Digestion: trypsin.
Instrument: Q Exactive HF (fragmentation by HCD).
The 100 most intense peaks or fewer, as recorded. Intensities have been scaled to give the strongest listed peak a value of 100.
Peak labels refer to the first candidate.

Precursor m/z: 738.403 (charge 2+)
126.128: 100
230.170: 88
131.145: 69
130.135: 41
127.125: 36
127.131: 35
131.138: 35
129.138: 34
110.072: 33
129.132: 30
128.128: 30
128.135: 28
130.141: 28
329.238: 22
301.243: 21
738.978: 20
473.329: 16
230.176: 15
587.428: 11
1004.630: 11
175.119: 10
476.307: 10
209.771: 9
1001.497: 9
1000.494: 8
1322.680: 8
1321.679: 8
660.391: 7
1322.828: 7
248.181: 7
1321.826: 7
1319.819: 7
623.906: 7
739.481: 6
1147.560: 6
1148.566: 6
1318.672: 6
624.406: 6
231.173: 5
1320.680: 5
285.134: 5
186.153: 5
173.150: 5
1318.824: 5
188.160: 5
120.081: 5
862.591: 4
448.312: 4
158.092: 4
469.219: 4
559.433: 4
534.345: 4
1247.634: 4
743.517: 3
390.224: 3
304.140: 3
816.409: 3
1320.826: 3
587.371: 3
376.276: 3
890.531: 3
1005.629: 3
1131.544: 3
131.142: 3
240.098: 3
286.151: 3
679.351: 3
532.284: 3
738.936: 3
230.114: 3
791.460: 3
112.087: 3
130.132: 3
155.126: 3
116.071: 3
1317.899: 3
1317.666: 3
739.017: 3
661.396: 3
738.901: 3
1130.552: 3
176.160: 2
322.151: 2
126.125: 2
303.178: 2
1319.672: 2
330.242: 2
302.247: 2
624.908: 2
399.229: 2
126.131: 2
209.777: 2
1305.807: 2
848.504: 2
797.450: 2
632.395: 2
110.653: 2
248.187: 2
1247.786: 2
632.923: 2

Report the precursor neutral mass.
1474.791 Da [(m/z − 1.00728) × 2].

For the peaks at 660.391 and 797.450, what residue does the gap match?
The two peaks differ by 137.059; this matches histidine (H), residue mass 137.059.

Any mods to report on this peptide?
Yes, the following: a TMT 6/10/11-plex tag on the N-terminus.

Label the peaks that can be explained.
mz,ion
175.12,y1 +R
303.18,y2 +Q
532.28,y4 +TQ
679.35,y5 +F
816.41,y6 +H
1000.49,y8 +PS
1147.56,y9 +F
329.24,b1 +[+229.1629]-V
476.31,b2 +F
660.39,b4 +PS
797.45,b5 +H
399.23,b5 2+
158.09,y1-NH3
286.15,y2-NH3
390.22,b5-H2O 2+
301.24,a1
448.31,a2
632.40,a4
304.14,int PSH-H2O
322.15,int PSH
469.22,int FPSH
110.07,imm. H
112.09,imm. R-NH3
120.08,imm. F
230.17,cleaved tag
126.13,reporter
126.13,reporter
126.13,reporter
127.13,reporter
127.13,reporter
128.13,reporter
128.14,reporter
129.13,reporter
129.14,reporter
130.13,reporter
130.14,reporter
130.14,reporter
131.14,reporter
131.14,reporter
131.15,reporter
231.17,cleaved tag iso1
302.25,a1 iso1
330.24,b1 iso1
661.40,b4 iso1
1001.50,y8 iso1
1148.57,y9 iso1

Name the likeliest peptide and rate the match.
[+229.1629]-VFPSHFTQQR (0.99)

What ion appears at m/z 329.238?
m/z 329.238 represents b1, namely the first residue (V), charge 1+.

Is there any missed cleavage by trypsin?
None were missed.

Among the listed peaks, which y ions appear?
y1, y2, y4, y5, y6, y8 and y9.

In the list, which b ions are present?
b1, b2, b4 and b5.